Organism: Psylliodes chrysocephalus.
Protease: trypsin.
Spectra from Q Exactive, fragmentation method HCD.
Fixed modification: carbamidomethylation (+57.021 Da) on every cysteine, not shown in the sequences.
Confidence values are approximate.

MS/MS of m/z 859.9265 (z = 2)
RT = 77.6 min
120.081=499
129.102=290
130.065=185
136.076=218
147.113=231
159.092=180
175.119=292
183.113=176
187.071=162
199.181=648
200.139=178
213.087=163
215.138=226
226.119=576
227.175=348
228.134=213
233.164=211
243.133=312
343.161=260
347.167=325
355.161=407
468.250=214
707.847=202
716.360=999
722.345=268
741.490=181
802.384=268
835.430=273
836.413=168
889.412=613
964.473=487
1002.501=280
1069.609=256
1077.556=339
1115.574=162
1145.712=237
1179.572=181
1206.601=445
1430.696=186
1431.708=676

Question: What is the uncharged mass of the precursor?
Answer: Taking the proton mass 1.00728 off the m/z and then multiplying by 2 gives 1717.838 Da.

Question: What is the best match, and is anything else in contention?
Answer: WTPQEIELFLDGDR [secure, 99%]

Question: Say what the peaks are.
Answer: Imm-F = 120.081; Imm-W = 159.092; y1 = 175.119; y3 = 347.167; int PQE = 355.161; y12-NH3++ = 707.847; y12++ = 716.360; y6 = 722.345; y7 = 835.430; y8 = 964.473; y9 = 1077.556; y10 = 1206.601; y12 = 1431.708

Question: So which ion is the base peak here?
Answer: m/z 716.360 is y12++: the last 12 residues (PQEIELFLDGDR), charge 2+.

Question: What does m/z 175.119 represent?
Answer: The ion y1 accounts for m/z 175.119: the last residue (R), charge 1+.